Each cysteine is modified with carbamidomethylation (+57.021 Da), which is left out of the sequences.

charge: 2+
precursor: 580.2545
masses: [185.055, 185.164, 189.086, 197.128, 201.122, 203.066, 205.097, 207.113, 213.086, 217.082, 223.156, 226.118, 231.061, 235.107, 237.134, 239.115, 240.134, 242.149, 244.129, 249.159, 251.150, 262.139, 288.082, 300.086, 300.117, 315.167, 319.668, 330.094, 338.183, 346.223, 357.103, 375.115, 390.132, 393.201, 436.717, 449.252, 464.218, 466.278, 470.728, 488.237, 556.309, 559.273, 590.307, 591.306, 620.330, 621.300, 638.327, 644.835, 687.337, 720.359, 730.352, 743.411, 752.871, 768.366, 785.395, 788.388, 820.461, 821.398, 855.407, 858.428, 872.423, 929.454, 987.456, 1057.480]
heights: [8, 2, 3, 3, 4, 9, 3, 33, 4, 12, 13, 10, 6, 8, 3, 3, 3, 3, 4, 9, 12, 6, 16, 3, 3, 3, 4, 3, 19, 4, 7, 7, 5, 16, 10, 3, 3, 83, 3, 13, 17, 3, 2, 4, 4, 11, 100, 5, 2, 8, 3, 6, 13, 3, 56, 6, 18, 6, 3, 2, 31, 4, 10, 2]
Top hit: GDDSFGDKYR
Confidence: 99%
PTMs: none; Elemental formula: C49H70N14O19; Calculated monoisotopic mass: 1158.4942 Da; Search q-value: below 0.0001; Organism: Homo sapiens; Observed mass: 1158.494 Da; Residues the ladder does not order: G1-D2, G6-D7, Y9-R10
Ion assignments: 185.06: internal DS-H2O | 203.07: internal DS | 205.10: internal FG | 207.11: internal SF-CO | 231.06: internal DD | 235.11: internal SF | 244.13: internal DK | 288.08: b3 | 319.67: y5 2+ | 338.18: y2 | 357.10: b4-H2O | 375.12: b4 | 393.20: y6 2+ | 436.72: y7 2+ | 449.25: y3-NH3 | 464.22: internal GDKY | 466.28: y3 | 621.30: y5-NH3 | 638.33: y5 | 768.37: y6-NH3 | 785.40: y6 | 855.41: y7-NH3 | 872.42: y7 | 987.46: y8

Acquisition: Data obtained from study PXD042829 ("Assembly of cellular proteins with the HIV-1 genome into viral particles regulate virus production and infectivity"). Taxon: Homo sapiens. Experimental condition: strain: SupT1; material: Flag immunoprecipitate from cell lysate. Digestion of the proteins employed trypsin. Instrument used: Q Exactive. Where isotope peaks gave a fragment's charge, it was converted to its singly charged m/z.